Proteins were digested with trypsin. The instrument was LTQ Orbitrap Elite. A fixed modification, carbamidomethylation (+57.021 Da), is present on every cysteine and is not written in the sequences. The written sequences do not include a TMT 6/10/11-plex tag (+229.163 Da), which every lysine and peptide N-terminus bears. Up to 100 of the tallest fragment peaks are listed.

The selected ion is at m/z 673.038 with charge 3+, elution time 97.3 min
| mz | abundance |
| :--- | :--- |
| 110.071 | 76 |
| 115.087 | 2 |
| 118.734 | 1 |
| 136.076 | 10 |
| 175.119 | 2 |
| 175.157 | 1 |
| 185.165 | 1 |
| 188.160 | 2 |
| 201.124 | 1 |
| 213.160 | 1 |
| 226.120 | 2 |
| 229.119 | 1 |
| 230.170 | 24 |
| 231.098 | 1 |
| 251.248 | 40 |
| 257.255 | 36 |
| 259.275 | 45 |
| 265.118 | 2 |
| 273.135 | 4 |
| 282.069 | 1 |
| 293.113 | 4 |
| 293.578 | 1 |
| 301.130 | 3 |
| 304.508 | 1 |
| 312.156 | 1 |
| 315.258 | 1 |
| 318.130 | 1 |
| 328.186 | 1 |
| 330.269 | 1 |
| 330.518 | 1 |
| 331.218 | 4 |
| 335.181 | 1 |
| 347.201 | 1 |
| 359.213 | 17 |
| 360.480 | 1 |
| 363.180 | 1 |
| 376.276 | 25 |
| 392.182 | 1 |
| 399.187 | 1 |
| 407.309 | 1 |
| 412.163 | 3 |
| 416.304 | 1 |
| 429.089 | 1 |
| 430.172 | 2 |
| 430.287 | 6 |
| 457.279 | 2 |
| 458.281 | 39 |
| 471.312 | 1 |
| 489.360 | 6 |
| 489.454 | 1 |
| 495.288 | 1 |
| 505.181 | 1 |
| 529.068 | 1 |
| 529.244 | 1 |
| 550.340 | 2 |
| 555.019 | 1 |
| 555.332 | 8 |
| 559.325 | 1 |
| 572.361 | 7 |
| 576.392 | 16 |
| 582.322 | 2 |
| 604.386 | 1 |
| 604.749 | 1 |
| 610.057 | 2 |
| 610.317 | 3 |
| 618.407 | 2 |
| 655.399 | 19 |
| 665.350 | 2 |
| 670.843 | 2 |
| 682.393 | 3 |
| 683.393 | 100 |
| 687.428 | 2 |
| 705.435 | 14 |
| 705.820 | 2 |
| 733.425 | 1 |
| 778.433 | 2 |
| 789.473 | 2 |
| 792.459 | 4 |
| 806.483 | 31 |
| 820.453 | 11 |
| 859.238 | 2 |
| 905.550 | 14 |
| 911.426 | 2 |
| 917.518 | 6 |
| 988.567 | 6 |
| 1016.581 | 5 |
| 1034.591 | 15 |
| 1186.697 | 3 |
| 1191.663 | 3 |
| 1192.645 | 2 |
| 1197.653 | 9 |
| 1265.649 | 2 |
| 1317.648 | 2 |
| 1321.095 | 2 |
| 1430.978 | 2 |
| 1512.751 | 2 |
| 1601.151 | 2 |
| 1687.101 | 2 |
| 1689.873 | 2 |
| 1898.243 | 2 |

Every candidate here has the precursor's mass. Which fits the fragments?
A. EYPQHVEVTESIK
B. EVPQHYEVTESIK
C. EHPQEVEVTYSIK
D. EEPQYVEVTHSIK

B, which is EVPQHYEVTESIK. Matched fragment ions of the b and y series: 8 for A, 13 for B, 4 for C and 5 for D.

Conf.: high, 99%
Explained peaks:
683.393	b4
110.071	Imm-H
458.281	b2
806.483	y5
376.276	y1
230.170	cleaved tag
655.399	a4
359.213	b1
576.392	y3
1034.591	y7
905.550	y6
705.435	y4
820.453	b5
136.076	Imm-Y
1197.653	y8
555.332	b3
430.287	a2
489.360	y2
1016.581	y7-H2O
273.135	int HY-CO
293.113	int YE
792.459	a5
331.218	a1
301.130	int HY
412.163	int HYE-H2O
226.120	int PQ
265.118	int YE-CO
687.428	y4-H2O
430.172	int HYE
231.098	int TE
201.124	int VT
318.130	int TES
392.182	int YEV
529.244	int HYEV
229.119	int EV
363.180	int PQH